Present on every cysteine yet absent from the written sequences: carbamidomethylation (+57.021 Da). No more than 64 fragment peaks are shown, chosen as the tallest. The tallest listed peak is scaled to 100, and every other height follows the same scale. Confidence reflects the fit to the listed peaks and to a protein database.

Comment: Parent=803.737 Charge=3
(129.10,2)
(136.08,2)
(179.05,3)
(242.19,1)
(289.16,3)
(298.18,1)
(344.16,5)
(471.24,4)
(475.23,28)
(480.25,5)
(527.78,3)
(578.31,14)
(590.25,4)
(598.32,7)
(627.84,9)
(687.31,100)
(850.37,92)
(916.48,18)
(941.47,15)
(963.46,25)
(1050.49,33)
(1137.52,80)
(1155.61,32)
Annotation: no ion series assigned
Candidate: not identified

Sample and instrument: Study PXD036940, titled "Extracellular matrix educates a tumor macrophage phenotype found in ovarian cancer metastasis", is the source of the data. This one is from Homo sapiens. Recorded for this sample: clinical group: ovarian cancer metastasis; extract: ECM enrichment, urea solubilization, trypsin digest. Digestion protease: trypsin. Instrument of acquisition: Q Exactive.